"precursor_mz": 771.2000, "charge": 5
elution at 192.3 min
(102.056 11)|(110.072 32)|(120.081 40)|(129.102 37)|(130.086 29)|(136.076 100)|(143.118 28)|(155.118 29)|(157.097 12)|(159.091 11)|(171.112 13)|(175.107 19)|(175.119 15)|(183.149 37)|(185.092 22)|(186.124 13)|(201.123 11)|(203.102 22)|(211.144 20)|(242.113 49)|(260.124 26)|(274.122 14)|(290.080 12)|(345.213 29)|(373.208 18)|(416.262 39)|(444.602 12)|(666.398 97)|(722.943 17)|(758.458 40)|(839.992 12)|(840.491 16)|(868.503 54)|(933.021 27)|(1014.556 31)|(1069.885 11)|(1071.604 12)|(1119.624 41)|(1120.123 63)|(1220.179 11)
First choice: [Carbamyl]-TTGIVMDSGDGVTHTVPIYEGYALPHAILRLDLAGR (prob. 90%)
Bonds covered: 10 of 35
Precursor neutral mass: 3850.964 Da
Order not fixed by the main ion series: T1-V16, P17-I18, P25-D32, L33-G35
Interpreted peaks:
m/z 102.056: immonium E
m/z 110.072: immonium H
m/z 129.102: int. GV-CO
m/z 136.076: immonium Y
m/z 143.118: int. GI-CO
m/z 157.097: int. GV
m/z 171.112: int. GI
m/z 175.119: y1
m/z 183.149: int. PI-CO
m/z 201.123: int. VT
m/z 211.144: int. PI
m/z 416.262: y4
m/z 444.602: y12+++
m/z 666.398: y12++
m/z 722.943: y13++
m/z 758.458: y14++
m/z 839.992: y15++
m/z 840.491: y15++ iso1
m/z 868.503: y16++
m/z 933.021: y17++
m/z 1014.556: y18++
m/z 1119.624: y20++
m/z 1120.123: y20++ iso1

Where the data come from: Species sampled: Homo sapiens. Sample conditions: material: peripheral blood mononuclear cells; treatment: inflammatory stimulation; extract: cytoplasmic protein fraction; method: Q Exactive, shotgun LC-MS/MS. The protein sample was treated with trypsin for digestion. Fragment ions were generated by HCD.